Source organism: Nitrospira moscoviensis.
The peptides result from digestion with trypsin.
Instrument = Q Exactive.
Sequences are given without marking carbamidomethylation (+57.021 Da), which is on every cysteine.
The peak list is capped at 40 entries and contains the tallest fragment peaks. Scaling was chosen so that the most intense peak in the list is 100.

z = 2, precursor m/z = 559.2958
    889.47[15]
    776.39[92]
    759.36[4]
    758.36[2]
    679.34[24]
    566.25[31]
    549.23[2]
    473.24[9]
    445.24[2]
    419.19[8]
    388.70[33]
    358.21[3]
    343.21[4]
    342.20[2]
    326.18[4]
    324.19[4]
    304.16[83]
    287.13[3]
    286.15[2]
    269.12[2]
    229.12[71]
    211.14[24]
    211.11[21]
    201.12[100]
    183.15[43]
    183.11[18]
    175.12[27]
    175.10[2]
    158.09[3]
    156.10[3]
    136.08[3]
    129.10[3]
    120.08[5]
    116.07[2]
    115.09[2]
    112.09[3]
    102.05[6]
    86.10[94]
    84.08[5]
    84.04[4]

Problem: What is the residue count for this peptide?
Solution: 9 residues in total.

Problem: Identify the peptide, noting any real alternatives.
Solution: EVLPLFDER
Match confidence: 99%

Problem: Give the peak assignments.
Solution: 201.12 [a2] | 86.10 [L/I immonium] | 776.39 [y6] | 304.16 [y2] | 229.12 [b2] | 183.15 [internal-LP-28] | 388.70 [y6^2+] | 566.25 [y4] | 175.12 [y1] | 679.34 [y5] | 211.14 [internal-LP] | 211.11 [b2-18] | 889.47 [y7] | 473.24 [internal-PLFD] | 419.19 [y3] | 102.05 [a1] | 120.08 [F immonium] | 84.04 [E-18 immonium] | 324.19 [b3-18] | 759.36 [y6-17] | 158.09 [y1-17] | 112.09 [R-17 immonium] | 358.21 [internal-PLF] | 287.13 [y2-17] | 549.23 [y4-17] | 286.15 [y2-18] | 342.20 [b3] | 445.24 [y7^2+]

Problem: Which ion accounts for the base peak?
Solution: The annotation at m/z 201.12 is a2, which stands for the first 2 residues (EV), charge 1+, minus CO.

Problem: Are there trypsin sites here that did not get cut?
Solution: No.

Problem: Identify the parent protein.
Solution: Putative CRISPR-associated protein Cas8a1/Csx13 (NITMOv2_1505, A0A0K2GAE4), residues 454 to 462.